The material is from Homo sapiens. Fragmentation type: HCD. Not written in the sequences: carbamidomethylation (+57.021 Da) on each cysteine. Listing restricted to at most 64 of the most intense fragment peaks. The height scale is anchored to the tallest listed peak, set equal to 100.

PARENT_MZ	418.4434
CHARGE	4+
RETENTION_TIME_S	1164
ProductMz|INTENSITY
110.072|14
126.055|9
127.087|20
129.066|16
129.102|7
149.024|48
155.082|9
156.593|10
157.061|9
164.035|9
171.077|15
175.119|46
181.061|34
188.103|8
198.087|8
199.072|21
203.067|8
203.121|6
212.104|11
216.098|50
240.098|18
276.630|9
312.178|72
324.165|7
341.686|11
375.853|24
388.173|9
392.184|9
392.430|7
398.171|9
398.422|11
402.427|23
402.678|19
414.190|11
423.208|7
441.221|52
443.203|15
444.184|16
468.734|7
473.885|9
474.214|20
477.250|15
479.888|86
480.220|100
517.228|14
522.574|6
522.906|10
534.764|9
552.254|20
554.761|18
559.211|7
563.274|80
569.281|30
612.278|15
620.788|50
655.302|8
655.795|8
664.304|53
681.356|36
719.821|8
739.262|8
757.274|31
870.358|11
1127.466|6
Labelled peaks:
175.119	y1
312.178	y2
156.593	y2^2
441.221	y3
569.281	y4
341.686	y5^2
477.250	y7^2
534.764	y8^2
563.274	y9^2
375.853	y9^3
620.788	y10^2
414.190	y10^3
664.304	y11^2
443.203	y11^3
216.098	b2
423.208	y3-H2O
552.254	y4-NH3
276.630	y4-NH3^2
468.734	y7-NH3^2
554.761	y9-NH3^2
612.278	y10-NH3^2
655.302	y11-H2O^2
655.795	y11-NH3^2
719.821	y12-NH3^2
198.087	b2-H2O
199.072	b2-NH3
188.103	a2
203.067	internal SD
444.184	internal DGDR
110.072	imm H
Likeliest peptide: SQQSDGDRDLQEHR [99%]
Modifications: none
Precursor error: +2.4 ppm
Bonds covered: 11 of 13
Source protein: Exocyst complex component 8 (EXOC8, Q8IYI6)
Location: 32-45
Species: Homo sapiens
Observed mass: 1669.744 Da
Order not fixed by the main ion series: S1-Q2, R8-D9